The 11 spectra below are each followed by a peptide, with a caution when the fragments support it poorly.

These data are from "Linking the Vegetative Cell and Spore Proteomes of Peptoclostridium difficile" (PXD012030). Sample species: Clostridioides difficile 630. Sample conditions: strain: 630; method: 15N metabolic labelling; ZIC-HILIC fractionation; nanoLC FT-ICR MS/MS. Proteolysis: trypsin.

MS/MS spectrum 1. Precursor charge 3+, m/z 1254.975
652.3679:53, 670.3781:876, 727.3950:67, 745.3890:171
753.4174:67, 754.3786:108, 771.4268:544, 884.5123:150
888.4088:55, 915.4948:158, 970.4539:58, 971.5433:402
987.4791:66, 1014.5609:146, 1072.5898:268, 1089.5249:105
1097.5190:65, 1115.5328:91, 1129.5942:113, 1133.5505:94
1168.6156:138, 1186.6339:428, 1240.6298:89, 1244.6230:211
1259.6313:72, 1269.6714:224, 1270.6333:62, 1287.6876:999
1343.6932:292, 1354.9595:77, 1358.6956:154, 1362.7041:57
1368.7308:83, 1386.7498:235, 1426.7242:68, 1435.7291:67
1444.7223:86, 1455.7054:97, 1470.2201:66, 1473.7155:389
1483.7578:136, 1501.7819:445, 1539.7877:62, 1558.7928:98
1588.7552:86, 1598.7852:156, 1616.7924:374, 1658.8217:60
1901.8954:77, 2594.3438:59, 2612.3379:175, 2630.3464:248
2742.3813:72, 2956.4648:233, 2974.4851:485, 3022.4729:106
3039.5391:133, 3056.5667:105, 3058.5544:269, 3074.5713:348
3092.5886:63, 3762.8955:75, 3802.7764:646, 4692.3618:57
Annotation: 1287.6876 y12; 670.3781 y6; 771.4268 y7; 2974.4851 y28; 1501.7819 y14; 1186.6339 y11; 971.5433 y9; 1473.7155 b13; 1616.7924 y15; 1072.5898 y10; 2630.3464 y25; 1386.7498 y13; 2956.4648 y28-H2O; 1269.6714 y12-H2O; 2612.3379 y25-H2O; 1598.7852 y15-H2O; 1358.6956 b12; 884.5123 y8; 1168.6156 y11-H2O; 1483.7578 y14-H2O; 1455.7054 b13-H2O; 1133.5505 b10; 1115.5328 b10-H2O; 1368.7308 y13-H2O; 3762.8955 prec; 1435.7291 y27-NH3²⁺; 753.4174 y7-H2O; 987.4791 b9-H2O; 652.3679 y6-H2O
Candidate peptides: {"TVFDNLVSEQPKN(+0.98)GFTVGIVDDVTNTSLTPSEPIK": "90%"}
Modifications: deamidation on N13
Bonds covered: 14 of 34
Taxon: Clostridioides difficile
Observed mass: 3761.903 Da

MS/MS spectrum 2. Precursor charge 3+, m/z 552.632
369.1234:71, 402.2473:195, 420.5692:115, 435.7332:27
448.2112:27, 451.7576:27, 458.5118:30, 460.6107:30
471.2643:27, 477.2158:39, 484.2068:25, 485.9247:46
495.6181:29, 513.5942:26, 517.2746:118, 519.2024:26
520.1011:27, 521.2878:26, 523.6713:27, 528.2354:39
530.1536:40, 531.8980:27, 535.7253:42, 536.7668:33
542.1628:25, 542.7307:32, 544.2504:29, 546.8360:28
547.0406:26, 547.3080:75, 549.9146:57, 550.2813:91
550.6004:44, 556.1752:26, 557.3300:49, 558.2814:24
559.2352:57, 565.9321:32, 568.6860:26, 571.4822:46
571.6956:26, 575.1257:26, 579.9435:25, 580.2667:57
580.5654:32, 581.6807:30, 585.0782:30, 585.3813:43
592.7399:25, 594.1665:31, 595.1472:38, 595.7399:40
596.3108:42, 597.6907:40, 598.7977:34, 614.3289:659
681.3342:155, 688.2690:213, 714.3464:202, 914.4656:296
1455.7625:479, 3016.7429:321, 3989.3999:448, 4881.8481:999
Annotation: 614.3289 y5; 1455.7625 y12; 914.4656 b8; 402.2473 y3; 517.2746 y4; 550.2813 y9²⁺; 557.3300 b5; 485.9247 y12³⁺
Candidate peptides: {"SILKDNQDKPN(+0.98)NIR": "90%"}
Modifications: deamidation on N11
Bonds covered: 6 of 13
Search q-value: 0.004
Taxon: Clostridioides difficile
Observed mass: 1654.874 Da

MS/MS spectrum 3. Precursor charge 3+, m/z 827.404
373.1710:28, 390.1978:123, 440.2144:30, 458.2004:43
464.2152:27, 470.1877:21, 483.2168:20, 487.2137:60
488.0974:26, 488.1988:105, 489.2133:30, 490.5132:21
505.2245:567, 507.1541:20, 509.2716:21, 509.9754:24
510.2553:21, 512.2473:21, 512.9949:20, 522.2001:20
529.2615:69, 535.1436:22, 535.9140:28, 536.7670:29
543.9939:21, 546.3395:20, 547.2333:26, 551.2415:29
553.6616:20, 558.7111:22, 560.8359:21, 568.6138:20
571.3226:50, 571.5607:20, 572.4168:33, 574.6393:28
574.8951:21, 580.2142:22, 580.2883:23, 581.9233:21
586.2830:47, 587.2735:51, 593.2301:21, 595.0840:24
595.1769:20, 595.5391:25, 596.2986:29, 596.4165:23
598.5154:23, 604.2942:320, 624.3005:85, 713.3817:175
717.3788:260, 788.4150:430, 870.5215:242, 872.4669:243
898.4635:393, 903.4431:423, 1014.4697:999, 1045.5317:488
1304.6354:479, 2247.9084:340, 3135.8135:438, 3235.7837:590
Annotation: 1014.4697 y9-NH3; 505.2245 y4; 1045.5317 b10; 1304.6354 y12; 788.4150 y7; 903.4431 y8; 898.4635 b9; 604.2942 y5; 717.3788 y6; 713.3817 b7; 390.1978 y3; 488.1988 y4-NH3; 529.2615 b5; 487.2137 y4-H2O; 587.2735 y5-NH3; 586.2830 y5-H2O; 440.2144 b4-H2O; 373.1710 y3-NH3
Candidate peptides: {"KEAEAALNAFMSSVQDALVN(+0.98)NEK": "95%"}
Modifications: deamidation on N20
Bonds covered: 11 of 22
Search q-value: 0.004
Taxon: Clostridioides difficile
Observed mass: 2479.190 Da

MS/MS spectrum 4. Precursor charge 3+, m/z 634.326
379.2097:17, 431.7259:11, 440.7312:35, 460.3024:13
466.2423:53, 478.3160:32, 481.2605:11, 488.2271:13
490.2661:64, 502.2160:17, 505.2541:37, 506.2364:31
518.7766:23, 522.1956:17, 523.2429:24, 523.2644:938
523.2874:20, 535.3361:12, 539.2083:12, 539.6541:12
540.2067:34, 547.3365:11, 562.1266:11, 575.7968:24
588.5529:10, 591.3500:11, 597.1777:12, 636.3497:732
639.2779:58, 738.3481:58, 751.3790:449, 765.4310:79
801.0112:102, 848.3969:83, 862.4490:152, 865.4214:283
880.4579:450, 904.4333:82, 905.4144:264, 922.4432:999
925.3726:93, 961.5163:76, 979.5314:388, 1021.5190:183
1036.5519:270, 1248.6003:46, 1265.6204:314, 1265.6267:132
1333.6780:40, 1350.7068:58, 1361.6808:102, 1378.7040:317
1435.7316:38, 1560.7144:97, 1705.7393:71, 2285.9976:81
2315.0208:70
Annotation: 922.4432 y9; 523.2644 y5; 636.3497 y6; 880.4579 b8; 751.3790 y7; 979.5314 b9; 1378.7040 b13; 1265.6204 b12; 865.4214 y8; 1036.5519 b10; 905.4144 y9-NH3; 1021.5190 y10; 862.4490 b8-H2O; 1361.6808 b13-NH3; 1560.7144 y15; 848.3969 y8-NH3; 904.4333 y9-H2O; 765.4310 b7; 961.5163 b9-H2O; 490.2661 b9²⁺; 1350.7068 a13; 466.2423 y4; 1248.6003 b12-NH3; 1435.7316 b14; 505.2541 y5-H2O; 440.7312 b8²⁺; 478.3160 b4; 506.2364 y5-NH3; 575.7968 b11²⁺; 518.7766 b10²⁺; 379.2097 y3; 460.3024 b4-H2O; 535.3361 b5; 431.7259 b8-H2O²⁺; 481.2605 b9-H2O²⁺
Candidate peptides: {"KLVHGTEDVGNDIGSGFR": "99%"}
Modifications: none
Bonds covered: 12 of 17
Taxon: Clostridioides difficile
Observed mass: 1899.956 Da

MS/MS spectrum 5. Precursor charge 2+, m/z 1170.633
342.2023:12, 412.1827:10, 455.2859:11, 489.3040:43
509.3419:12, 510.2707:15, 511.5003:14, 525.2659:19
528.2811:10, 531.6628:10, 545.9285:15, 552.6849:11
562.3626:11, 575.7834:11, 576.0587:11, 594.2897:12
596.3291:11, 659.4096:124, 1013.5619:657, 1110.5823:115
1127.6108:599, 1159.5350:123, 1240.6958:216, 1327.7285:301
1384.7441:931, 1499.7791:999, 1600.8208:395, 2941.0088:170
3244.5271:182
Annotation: 1499.7791 y15; 1384.7441 y14; 1013.5619 y10; 1127.6108 y11; 1600.8208 y16; 1327.7285 y13; 1240.6958 y12; 659.4096 y7; 1110.5823 y11-NH3; 489.3040 y5; 525.2659 PQEGI internal; 342.2023 VLE internal; 455.2859 b4; 412.1827 PQEG internal; 528.2811 LEVW internal
Candidate peptides: {"LVLEVWTN(+0.98)GSINPQEGISLAAK": "90%"}
Modifications: deamidation on N8
Bonds covered: 10 of 21
Taxon: Clostridioides difficile
Observed mass: 2339.251 Da

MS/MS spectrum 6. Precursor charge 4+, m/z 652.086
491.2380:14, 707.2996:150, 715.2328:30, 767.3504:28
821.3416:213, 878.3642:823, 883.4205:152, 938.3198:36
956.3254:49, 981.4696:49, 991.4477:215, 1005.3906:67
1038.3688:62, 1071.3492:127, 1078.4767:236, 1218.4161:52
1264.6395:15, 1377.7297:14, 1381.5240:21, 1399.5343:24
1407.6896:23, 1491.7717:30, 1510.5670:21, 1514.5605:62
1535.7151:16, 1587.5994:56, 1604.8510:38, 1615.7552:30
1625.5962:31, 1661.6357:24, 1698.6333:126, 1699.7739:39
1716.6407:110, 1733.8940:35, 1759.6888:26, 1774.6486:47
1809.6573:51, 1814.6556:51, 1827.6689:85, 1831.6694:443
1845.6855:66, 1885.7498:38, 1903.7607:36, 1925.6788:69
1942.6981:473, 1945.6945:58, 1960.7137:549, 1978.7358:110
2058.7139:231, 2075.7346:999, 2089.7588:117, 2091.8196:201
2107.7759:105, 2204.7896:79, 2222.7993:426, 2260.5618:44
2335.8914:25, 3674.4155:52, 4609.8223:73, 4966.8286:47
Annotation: 1604.8510 y14; 1733.8940 y15; 1491.7717 y13; 1264.6395 y11; 1377.7297 y12
Candidate peptides: {"LEKEN(+0.98)GSLELNIEEIDYSKPGVK": "55%"}
Observed mass: 2604.315 Da

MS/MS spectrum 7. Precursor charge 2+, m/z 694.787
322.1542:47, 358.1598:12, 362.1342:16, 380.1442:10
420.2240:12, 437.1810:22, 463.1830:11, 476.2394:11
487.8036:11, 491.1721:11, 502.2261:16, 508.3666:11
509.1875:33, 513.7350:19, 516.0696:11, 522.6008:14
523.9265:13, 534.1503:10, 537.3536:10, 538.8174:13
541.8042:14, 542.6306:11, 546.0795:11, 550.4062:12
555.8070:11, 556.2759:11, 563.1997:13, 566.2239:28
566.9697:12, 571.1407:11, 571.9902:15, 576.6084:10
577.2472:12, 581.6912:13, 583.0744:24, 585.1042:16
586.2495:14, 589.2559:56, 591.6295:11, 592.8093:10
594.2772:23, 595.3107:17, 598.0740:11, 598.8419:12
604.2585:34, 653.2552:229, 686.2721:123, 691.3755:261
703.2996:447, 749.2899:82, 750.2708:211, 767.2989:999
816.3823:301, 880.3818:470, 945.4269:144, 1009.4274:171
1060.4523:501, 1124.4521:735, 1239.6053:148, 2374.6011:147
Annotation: 767.2989 y6; 1124.4521 y9; 1060.4523 y9-CH4SO; 880.3818 y7; 703.2996 y6-CH4SO; 816.3823 y7-CH4SO; 653.2552 y5; 750.2708 y6-NH3; 1009.4274 y8; 945.4269 y8-CH4SO; 686.2721 prec-NH3²⁺; 749.2899 y6-H2O; 589.2559 y5-CH4SO; 322.1542 y2; 604.2585 b5-H2O; 509.1875 b4; 566.2239 y4; 437.1810 y3; 502.2261 y4-CH4SO; 362.1342 b3-H2O; 358.1598 DEI internal; 491.1721 b4-H2O; 380.1442 b3
Candidate peptides: {"YTDEINSEDM(+15.99)R": "99%"}
Modifications: oxidation on M10
Bonds covered: 8 of 10
Taxon: Clostridioides difficile
Observed mass: 1387.559 Da

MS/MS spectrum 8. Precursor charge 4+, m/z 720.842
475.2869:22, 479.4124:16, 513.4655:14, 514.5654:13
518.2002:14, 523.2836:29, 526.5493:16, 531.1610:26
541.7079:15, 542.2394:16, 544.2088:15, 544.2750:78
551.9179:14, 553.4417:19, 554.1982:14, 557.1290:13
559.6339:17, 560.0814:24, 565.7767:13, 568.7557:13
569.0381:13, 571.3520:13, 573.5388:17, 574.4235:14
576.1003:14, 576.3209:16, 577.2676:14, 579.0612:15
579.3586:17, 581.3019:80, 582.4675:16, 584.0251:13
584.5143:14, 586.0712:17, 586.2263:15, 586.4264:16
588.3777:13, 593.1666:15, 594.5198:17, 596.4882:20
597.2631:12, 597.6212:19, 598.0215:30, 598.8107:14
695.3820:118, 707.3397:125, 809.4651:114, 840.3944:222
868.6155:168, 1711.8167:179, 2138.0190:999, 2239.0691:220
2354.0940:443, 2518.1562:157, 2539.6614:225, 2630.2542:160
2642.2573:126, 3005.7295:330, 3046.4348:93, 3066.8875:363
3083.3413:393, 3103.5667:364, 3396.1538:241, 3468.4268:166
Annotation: 707.3397 y6; 544.2750 y5
Candidate peptides: {"YSIYDTPESINNQFKDKEYPGNEK picked at isotope +1": "20%", "YSIYDTPESINN(+0.98)QFKDKEYPGNEK": "10%", "YSIYDTPESIN(+0.98)NQFKDKEYPGNEK": "10%"}
Observed mass: 2879.339 Da (M+1 peak)

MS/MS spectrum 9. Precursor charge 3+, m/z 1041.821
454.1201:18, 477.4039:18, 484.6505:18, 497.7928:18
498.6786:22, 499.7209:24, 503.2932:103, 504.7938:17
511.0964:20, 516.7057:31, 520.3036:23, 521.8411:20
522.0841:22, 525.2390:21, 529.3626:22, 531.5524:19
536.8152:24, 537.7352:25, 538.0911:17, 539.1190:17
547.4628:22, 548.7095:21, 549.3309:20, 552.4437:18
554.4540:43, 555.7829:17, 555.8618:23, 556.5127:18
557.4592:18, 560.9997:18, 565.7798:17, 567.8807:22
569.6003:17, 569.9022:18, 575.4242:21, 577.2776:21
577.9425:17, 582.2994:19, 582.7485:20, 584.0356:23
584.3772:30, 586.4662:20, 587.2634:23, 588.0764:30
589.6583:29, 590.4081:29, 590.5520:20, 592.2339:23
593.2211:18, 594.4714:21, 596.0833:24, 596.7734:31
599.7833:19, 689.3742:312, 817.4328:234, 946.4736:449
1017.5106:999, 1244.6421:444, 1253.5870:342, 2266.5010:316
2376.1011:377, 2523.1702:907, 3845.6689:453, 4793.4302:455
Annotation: 1017.5106 y8; 2523.1702 y21; 946.4736 y7; 1244.6421 y10; 2376.1011 y20; 1253.5870 y21-NH3²⁺; 689.3742 y5; 817.4328 y6; 503.2932 y4
Candidate peptides: {"DGLSDIFNN(+0.98)YHMGITAENIAEQWNITR": "45%", "DGLSDIFN(+0.98)NYHMGITAENIAEQWNITR": "45%"}
Taxon: Clostridioides difficile
Observed mass: 3122.441 Da

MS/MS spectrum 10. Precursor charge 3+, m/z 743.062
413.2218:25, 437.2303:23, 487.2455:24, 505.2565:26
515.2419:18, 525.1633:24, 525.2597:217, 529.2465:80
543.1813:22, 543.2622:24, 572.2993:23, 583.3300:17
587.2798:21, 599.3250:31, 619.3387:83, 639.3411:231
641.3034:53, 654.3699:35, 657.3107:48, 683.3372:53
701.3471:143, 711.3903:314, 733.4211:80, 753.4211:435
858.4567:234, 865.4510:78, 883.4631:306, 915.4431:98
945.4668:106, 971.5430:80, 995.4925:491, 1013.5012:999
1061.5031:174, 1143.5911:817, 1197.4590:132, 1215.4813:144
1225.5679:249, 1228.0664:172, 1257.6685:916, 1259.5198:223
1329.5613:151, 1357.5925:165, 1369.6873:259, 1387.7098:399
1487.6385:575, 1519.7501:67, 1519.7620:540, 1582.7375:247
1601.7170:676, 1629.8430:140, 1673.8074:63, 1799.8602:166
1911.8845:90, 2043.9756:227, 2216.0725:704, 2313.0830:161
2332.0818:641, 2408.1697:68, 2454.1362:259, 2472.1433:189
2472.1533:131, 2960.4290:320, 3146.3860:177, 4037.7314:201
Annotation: 711.3903 y7; 858.4567 y8; 971.5430 y9; 657.3107 b6; 654.3699 y6; 599.3250 y11-H2O²⁺; 583.3300 y5
Candidate peptides: {"DAIDEIKPEIMLFGATHIGR picked at isotope +1": "80%"}
Observed mass: 2226.164 Da (M+1 peak)

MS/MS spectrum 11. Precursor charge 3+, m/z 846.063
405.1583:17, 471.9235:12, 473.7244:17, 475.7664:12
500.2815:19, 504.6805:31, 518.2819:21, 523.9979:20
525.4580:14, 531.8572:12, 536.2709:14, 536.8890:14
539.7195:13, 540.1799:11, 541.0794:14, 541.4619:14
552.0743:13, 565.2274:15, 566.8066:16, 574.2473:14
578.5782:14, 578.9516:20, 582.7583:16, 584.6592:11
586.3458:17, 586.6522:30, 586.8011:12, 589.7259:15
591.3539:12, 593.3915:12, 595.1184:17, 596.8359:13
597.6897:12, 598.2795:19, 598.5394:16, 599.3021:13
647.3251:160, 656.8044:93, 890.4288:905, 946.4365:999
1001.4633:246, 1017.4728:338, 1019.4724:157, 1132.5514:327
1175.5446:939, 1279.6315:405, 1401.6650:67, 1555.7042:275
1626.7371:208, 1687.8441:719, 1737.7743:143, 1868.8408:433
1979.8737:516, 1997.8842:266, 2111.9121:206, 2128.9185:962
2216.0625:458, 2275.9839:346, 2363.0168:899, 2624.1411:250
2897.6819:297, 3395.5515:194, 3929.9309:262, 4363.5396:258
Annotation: 946.4365 y8; 2128.9185 y19; 1175.5446 y11; 2363.0168 y21; 1979.8737 y18-H2O; 1868.8408 y17; 2275.9839 y20; 1017.4728 y9; 1555.7042 y14; 1997.8842 y18; 1626.7371 y15; 2111.9121 y19-NH3; 647.3251 y5; 1737.7743 y16-NH3; 656.8044 y12²⁺; 518.2819 y4; 473.7244 y8²⁺
Candidate peptides: {"GISFMENQAGWHGTAPSDEELEK picked at isotope +3": "99%"}
Modifications: none
Bonds covered: 13 of 22
Taxon: Clostridioides difficile
Observed mass: 2535.167 Da (M+3 peak)